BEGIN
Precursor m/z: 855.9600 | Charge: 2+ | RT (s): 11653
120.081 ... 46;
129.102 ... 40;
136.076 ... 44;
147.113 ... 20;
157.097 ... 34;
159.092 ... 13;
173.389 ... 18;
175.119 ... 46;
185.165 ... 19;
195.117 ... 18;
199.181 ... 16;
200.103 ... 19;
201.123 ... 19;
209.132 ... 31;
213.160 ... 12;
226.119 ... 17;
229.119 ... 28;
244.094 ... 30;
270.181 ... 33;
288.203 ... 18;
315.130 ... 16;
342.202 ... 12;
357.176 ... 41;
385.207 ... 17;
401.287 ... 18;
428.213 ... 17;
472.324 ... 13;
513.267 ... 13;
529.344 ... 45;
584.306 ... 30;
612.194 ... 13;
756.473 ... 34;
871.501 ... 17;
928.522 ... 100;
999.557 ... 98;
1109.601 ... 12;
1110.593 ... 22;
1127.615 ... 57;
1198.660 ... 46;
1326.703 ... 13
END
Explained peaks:
175.119: y1 +R
288.203: y2 +L
401.287: y3 +L
472.324: y4 +A
529.344: y5 +G
756.473: y7 +NI
871.501: y8 +D
928.522: y9 +G
999.557: y10 +A
1127.615: y11 +Q
1198.660: y12 +A
1326.703: y13 +Q
157.097: b1 +[Carbamyl]-L
270.181: b2 +L
385.207: b3 +D
513.267: b4 +Q
584.306: b5 +A
1109.601: y11-H2O
1110.593: y11-NH3
129.102: a1
200.103: internal QA
201.123: internal LD-CO
229.119: internal LD
244.094: internal DQ
315.130: internal DQA
357.176: internal LDQ
428.213: internal LDQA
Proposed peptide: [Carbamyl]-LLDQAQAGDNIGALLR (confidence 0.85)
Modifications: carbamylation on the N-terminus
Molecular formula: C72H123N23O25
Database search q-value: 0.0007
Precursor neutral mass: 1709.905 Da
Order not shown by the fragments: N10-I11

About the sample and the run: For digestion, trypsin was used. Which instrument and fragmentation? Orbitrap Fusion and HCD.